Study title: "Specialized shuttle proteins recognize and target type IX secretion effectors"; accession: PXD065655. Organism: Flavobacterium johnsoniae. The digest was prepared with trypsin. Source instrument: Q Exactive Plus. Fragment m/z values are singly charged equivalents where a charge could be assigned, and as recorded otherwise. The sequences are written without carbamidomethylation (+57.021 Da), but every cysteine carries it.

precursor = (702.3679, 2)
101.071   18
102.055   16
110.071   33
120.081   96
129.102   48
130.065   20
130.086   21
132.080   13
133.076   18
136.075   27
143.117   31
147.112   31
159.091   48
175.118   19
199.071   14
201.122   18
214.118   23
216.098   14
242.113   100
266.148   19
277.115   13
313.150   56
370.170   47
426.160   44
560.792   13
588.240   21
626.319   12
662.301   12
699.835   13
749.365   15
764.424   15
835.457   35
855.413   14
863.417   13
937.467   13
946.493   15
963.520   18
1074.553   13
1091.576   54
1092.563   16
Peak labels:
mz,ion
101.071,imm. Q
120.081,imm. F
129.102,y1-H2O
130.086,y1-NH3
147.112,y1
214.118,a2
242.113,b2
313.150,b3
370.170,b4
764.424,y7
835.457,y8
946.493,y9-NH3
963.520,y9
1074.553,y11-NH3
1091.576,y11
Top hit: (fo)-NVAGAQANFALATK (prob. 0.90)
Mods: formylation on the N-terminus | Chemical formula: C61H98N18O20 | Matched intensity: 55% | Cleavages seen: 7 of 13 | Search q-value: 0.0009 | Source protein: Tetratricopeptide repeat-containing protein (SAMN05444388_1117, A0A1M5T6F1)